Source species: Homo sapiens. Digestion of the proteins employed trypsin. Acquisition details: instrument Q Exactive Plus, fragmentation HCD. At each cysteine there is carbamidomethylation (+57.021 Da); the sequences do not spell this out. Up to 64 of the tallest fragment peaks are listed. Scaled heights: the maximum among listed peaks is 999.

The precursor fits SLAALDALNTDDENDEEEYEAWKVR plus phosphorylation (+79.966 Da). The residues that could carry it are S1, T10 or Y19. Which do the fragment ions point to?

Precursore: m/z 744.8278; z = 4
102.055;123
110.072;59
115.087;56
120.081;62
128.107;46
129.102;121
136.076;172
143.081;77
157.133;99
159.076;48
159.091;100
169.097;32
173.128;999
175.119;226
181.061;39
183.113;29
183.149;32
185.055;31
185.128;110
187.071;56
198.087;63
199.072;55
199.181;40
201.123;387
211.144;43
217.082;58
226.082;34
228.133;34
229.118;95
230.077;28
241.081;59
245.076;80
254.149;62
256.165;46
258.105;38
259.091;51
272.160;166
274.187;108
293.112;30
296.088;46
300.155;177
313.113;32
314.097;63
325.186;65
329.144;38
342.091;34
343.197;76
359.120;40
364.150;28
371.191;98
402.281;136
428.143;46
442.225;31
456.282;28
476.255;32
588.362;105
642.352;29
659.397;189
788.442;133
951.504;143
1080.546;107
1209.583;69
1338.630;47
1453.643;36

The modification is placed on T10, which gives SLAALDALNT[+79.9663]DDENDEEEYEAWKVR. The evidence from b2 at 201.123, b3 at 272.160 and b4 at 343.197 fits T10 and not S1. The observation of y7 at 951.504, y8 at 1080.546 and y9 at 1209.583 is consistent with T10 and inconsistent with Y19.

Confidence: 0.99
Peak identities:
175.119 → y1 +R
274.187 → y2 +V
402.281 → y3 +K
588.362 → y4 +W
659.397 → y5 +A
788.442 → y6 +E
951.504 → y7 +Y
476.255 → y7 2+
1080.546 → y8 +E
1209.583 → y9 +E
1338.630 → y10 +E
201.123 → b2 +SL
272.160 → b3 +A
343.197 → b4 +A
456.282 → b5 +L
183.113 → b2-H2O
254.149 → b3-H2O
325.186 → b4-H2O
173.128 → a2
115.087 → internal-AA-CO
143.081 → internal-AA
157.133 → internal-LA-CO
159.076 → internal-DA-CO
185.128 → internal-LA
187.071 → internal-DA
217.082 → internal-DE-CO
228.133 → internal-LN
229.118 → internal-LD
230.077 → internal-ND
241.081 → internal-EE-H2O
245.076 → internal-DE
256.165 → internal-LAA
259.091 → internal-EE
293.112 → internal-EY
300.155 → internal-ALD
359.120 → internal-DEN
364.150 → internal-YEA
371.191 → internal-AALD
102.055 → Imm-E
136.076 → Imm-Y
159.091 → Imm-W